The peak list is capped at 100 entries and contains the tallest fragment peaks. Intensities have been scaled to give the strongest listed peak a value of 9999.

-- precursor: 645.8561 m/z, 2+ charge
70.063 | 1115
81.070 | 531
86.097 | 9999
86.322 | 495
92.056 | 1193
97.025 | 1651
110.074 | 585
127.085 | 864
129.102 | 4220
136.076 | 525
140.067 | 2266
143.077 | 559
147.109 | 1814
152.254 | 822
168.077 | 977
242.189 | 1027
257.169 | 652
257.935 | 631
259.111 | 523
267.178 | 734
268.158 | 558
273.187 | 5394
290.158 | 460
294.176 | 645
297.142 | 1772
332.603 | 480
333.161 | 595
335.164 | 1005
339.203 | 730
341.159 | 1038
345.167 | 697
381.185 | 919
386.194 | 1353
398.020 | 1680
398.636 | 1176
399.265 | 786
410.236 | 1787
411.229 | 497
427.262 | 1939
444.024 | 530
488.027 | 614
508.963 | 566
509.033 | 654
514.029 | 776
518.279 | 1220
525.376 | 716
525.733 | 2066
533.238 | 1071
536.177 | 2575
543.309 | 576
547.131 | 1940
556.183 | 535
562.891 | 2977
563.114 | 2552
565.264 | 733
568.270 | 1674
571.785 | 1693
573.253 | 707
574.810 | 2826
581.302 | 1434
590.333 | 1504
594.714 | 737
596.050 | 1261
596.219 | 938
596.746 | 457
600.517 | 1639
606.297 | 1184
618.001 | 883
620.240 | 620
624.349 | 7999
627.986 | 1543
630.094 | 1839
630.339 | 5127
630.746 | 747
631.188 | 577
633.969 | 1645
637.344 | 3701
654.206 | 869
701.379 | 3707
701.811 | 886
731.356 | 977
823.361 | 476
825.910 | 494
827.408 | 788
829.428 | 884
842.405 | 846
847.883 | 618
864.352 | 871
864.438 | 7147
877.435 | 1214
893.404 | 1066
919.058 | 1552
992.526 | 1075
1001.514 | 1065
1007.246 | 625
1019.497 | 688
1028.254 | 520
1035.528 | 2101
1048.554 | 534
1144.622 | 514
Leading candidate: AAIK(+43.01)YASEGPLK
P(correct): 90%
Other contenders: none
Modified residues: carbamylation on K4
Precursor mass error: -0.2 ppm
Share of listed intensity explained: 36%
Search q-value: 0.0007
Source protein: Glyceraldehyde-3-phosphate dehydrogenase (L484_023933, W9R0D7)
Position in protein: 361-372
Observed mass: 1289.698 Da
Order not shown by the fragments: G9-L11
Fragment annotation:
- 86.097: imm. L/I
- 864.438: y_8
- 630.339: y_6
- 129.102: y_1-H2O
- 701.379: y_7
- 637.344: precursor-NH3++
- 574.810: y_10++
- 1035.528: y_9
- 427.262: b_4
- 147.109: y_1
- 410.236: b_4-NH3
- 590.333: b_5
- 518.279: y_9++
- 877.435: b_8
- 70.063: imm. P
- 731.356: b_7-NH3
- 399.265: a_4
- 543.309: y_5
- 136.076: imm. Y

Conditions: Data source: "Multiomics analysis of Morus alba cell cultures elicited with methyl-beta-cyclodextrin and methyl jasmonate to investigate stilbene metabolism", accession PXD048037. Species sampled: Morus alba. Sample conditions: material: suspension culture cells; extract: total protein, phenol extraction, tryptic digest. Digestion of the proteins employed trypsin. Instrument used: 6550 iFunnel Q-TOF LC/MS. Fragmentation used: CID.